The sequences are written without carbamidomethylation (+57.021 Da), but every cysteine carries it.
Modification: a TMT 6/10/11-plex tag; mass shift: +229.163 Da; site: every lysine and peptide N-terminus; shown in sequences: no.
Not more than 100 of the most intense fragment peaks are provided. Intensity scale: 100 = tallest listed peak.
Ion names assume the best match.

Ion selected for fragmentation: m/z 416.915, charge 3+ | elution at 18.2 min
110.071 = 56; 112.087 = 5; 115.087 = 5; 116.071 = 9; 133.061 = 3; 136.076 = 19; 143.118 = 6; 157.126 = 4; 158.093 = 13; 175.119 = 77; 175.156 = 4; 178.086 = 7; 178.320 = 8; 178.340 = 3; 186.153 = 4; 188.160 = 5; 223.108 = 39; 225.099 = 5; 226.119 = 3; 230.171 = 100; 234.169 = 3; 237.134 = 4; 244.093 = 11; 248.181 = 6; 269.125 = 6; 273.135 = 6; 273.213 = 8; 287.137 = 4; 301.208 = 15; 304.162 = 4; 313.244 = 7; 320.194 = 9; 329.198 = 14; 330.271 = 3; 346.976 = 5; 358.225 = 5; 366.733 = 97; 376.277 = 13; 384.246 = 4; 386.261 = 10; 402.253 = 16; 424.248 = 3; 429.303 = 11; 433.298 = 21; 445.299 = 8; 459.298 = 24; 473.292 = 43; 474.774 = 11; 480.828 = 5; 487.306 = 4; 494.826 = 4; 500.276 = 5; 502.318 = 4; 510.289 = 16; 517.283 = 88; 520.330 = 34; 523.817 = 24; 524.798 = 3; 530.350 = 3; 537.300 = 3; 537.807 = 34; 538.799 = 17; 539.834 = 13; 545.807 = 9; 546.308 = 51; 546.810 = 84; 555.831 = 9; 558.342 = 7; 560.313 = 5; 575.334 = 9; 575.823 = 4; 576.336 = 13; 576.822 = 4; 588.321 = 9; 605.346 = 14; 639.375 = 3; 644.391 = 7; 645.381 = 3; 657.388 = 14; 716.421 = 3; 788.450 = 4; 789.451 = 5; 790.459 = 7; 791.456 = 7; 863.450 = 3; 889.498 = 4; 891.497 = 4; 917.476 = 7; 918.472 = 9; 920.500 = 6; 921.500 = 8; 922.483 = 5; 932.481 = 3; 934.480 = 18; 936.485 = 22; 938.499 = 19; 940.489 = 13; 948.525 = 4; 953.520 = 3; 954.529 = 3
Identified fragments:
112.09: immonium R-NH3
158.09: y1-NH3
175.12: y1
230.17: intact tag
273.21: a1
287.14: y2-NH3
301.21: b1
304.16: y2
366.73: y4(2+)
384.25: b2-H2O
402.25: b2
424.25: y5(2+)
473.29: b5(2+)
474.77: y6(2+)
517.28: b3
558.34: AKE internal
588.32: b4
644.39: y3-NH3
645.38: TDAK internal
948.53: y6
Proposed sequence: ATDAKER
Posterior probability: 0.99
Modified residues: only the fixed ones
Elemental formula: C47[13C]8H95N13[15N]2O17
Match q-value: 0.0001
From protein: Oxysterol-binding protein-related protein 11 (OSBPL11, Q9BXB4)
Location: 137-143
Protein's organism: Homo sapiens
Precursor neutral mass: 1247.723 Da

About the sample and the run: Organism(s): Homo sapiens. Sample conditions: material: cultured cells. Digestion: trypsin. MS/MS on Orbitrap Fusion Lumos, fragmentation by HCD.